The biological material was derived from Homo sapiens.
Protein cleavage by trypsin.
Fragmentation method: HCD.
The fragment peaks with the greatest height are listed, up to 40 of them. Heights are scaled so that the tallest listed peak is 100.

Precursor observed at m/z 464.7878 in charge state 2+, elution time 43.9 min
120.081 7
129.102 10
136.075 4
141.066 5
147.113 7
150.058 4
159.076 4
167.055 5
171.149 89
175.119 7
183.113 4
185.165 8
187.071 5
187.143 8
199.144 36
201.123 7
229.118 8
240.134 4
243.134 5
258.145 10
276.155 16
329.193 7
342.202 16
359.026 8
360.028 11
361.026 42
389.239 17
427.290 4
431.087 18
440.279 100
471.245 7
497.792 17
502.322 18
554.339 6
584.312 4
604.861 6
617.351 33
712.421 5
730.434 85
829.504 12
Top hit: VVLN[+0.9840]LIEK, confident
Monoisotopic mass: 927.5641 Da
Error: -3.3 ppm
Matched intensity: 57%
Cleavages seen: 7 of 7
From protein: Dynein axonemal intermediate chain 7 (DNAI7, Q6TDU7)
Location: 137-144
Taxon: Homo sapiens
Precursor neutral mass: 927.561 Da
What each peak is: 129.10 y1-H2O | 147.11 y1 | 171.15 a2 | 199.14 b2 | 201.12 int(LN[+0.9840]-CO) | 229.12 int(LN[+0.9840]) | 243.13 int(IE) | 258.15 y2-H2O | 276.16 y2 | 342.20 int(LN[+0.9840]L) | 389.24 y3 | 471.25 int(N[+0.9840]LIE) | 502.32 y4 | 617.35 y5 | 712.42 y6-H2O | 730.43 y6 | 829.50 y7